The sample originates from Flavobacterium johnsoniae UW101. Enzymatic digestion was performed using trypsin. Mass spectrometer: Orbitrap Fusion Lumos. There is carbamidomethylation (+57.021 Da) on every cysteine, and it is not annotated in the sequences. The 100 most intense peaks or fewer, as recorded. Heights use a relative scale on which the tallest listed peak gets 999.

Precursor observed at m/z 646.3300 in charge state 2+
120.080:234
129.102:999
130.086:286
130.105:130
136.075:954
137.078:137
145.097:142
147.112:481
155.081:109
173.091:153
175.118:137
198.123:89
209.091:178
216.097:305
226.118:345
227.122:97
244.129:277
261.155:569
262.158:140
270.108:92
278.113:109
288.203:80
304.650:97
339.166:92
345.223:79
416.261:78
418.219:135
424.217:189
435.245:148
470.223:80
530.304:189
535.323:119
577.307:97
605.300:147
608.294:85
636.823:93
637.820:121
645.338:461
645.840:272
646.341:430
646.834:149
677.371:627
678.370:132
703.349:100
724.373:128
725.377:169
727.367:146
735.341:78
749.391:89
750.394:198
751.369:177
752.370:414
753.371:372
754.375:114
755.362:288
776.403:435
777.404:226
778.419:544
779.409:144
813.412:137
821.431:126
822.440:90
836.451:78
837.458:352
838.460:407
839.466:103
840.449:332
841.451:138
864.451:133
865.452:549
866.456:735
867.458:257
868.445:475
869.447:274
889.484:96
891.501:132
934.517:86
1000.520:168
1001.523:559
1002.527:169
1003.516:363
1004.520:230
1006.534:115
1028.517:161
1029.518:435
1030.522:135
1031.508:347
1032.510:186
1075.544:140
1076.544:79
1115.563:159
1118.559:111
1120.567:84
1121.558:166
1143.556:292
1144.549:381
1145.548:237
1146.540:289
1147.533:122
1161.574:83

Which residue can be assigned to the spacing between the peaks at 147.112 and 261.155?
The gap equals 114.043 and corresponds to asparagine (N), which has a residue mass of 114.043.

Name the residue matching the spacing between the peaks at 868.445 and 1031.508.
They sit 163.063 apart, and that matches tyrosine (Y) (residue mass 163.063).

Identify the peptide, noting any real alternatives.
{"RFNW(+3.99)FLYNK": "probable, 90%"}

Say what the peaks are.
F immonium (120.080); y1-H2O+ (129.102); y1-NH3+ (130.086); y1-H2O+ iso1 (130.105); Y immonium (136.075); Y immonium iso1 (137.078); y1+ (147.112); y2-NH3+ (244.129); y2+ (261.155); y2+ iso1 (262.158); b4++ (304.650); b3+ (418.219); y3+ (424.217); b4+ (608.294); precursor-NH3++ (637.820); a5+ (727.367); b5+ (755.362); a6+ (840.449); a6+ iso1 (841.451); b6+ (868.445); b6+ iso1 (869.447); a7+ (1003.516); a7+ iso1 (1004.520); b7+ (1031.508); b7+ iso1 (1032.510)

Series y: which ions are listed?
y1, y2 and y3.

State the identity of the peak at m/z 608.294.
m/z 608.294 = b4+; the first 4 residues (RFNW), charge 1+.